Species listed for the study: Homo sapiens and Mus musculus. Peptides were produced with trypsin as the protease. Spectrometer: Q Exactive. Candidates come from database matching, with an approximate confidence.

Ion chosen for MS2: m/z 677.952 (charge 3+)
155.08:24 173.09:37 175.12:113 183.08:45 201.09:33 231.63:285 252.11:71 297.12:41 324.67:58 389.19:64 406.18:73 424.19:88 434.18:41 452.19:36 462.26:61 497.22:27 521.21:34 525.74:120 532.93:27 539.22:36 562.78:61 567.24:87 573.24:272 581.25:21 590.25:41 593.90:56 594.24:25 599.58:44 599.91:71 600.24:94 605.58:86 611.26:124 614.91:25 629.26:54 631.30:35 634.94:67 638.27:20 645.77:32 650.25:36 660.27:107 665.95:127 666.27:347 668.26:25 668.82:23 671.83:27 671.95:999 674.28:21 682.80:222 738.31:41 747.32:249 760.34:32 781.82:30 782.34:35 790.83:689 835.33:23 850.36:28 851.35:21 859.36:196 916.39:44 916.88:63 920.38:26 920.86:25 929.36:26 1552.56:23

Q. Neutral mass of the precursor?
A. A neutral mass of 2030.834 Da follows from (m/z − 1.00728) × 3.

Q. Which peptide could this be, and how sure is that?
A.
#1 EANHSEGQEGSEEADMRR (confidence 0.99)

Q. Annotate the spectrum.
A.
precursor-18^3+: 671.95
y14^2+: 790.83
y3^2+: 231.63
y15^3+: 573.24
y13^2+: 747.32
y12^2+: 682.80
y15^2+: 859.36
y16^3+: 611.26
y9^2+: 525.74
y1: 175.12
a4: 424.19
int. NH: 252.11
y17^3+: 634.94
y6^2+: 389.19
y16^2+ isotope: 916.88
y3: 462.26
y5^2+: 324.67
b2-18: 183.08
y16^2+: 916.39
y10^2+: 590.25
b3-18: 297.12
b4-18: 434.18
y13-18^2+: 738.31
a2: 173.09
b4: 452.19
b6-18: 650.25
b5: 539.22
y5-17: 631.30
b5-18: 521.21
b2: 201.09
y11-17^2+: 645.77
y6-17: 760.34
y14-18^2+: 781.82
y15-18^2+: 850.36
y8^2+: 497.22
b17^2+: 929.36
b6: 668.26
b17-17^2+: 920.86
b8-18: 835.33
b15-18: 1552.56
y10-18^2+: 581.25
y12-17^2+: 674.28